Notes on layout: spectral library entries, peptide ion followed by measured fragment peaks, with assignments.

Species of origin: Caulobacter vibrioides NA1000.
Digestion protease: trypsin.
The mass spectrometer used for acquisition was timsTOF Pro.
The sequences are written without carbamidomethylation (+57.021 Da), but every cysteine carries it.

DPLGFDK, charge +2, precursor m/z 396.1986
205.095 93
213.082 117
214.061 92
223.102 85
237.135 109
245.114 79 y2-NH3
246.134 88
270.026 82
272.180 93
274.190 106
276.171 79
304.174 91
345.646 95
362.133 84
365.695 100
386.733 87
414.260 79
421.188 187
422.236 80
431.194 93
451.233 85
462.277 107
466.229 999 y4
470.247 93
473.211 81
491.150 76
496.281 85
508.296 210
579.310 257 y5
589.304 101
598.335 76
601.352 155
617.306 147
619.404 82
676.366 212 y6
694.377 229
713.370 131
730.384 87
766.414 78
785.406 160
Assignment confidence: 95%